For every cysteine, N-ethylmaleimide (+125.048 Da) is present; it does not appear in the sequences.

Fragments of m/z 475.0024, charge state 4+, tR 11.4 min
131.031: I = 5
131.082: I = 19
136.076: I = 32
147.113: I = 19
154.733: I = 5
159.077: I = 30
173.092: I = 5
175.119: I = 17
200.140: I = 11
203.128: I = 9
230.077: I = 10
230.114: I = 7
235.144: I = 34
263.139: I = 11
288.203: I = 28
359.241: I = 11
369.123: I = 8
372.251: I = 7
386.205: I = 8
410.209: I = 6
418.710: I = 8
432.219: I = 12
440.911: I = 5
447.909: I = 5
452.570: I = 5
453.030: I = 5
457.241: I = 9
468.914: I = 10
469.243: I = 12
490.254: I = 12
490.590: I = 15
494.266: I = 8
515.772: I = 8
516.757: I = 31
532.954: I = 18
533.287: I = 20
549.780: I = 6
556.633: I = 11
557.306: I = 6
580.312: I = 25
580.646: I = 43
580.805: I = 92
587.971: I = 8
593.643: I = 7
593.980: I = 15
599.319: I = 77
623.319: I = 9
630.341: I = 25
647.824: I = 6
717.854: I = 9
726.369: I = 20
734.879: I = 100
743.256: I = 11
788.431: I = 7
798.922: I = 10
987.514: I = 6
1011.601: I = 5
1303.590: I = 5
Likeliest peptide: TGAAKPQQQAQQQKQEK (confident)
Monoisotopic mass: 1895.9813 Da
Precursor error: -0.4 ppm
Bonds covered: 8 of 16
Taxon: Drosophila melanogaster
Residues the ladder does not order: P6-Q9, A10-Q11, Q12-E16
Fragment assignments:
131.082 a(2)
147.113 y(1)
159.077 b(2)
230.114 b(3)
386.205 y(3)-H2O
490.254 y(12)^3
490.590 y(12)^3 M+1
494.266 y(8)^2
532.954 y(13)^3
533.287 y(13)^3 M+1
549.780 y(9)-NH3^2
556.633 y(14)^3
580.312 y(15)^3
580.646 y(15)^3 M+1
599.319 y(16)^3
726.369 y(12)-NH3^2
734.879 y(12)^2
788.431 y(6)
798.922 y(13)^2
987.514 y(8)

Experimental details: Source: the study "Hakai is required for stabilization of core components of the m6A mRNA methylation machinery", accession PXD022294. The sample was prepared from Drosophila melanogaster. Conditions of this sample: strain: S2R+; material: cells; genotype: control knockdown (lacZ dsRNA). The protein sample was treated with trypsin for digestion. Spectra were acquired by HCD fragmentation; the instrument was Q Exactive Plus.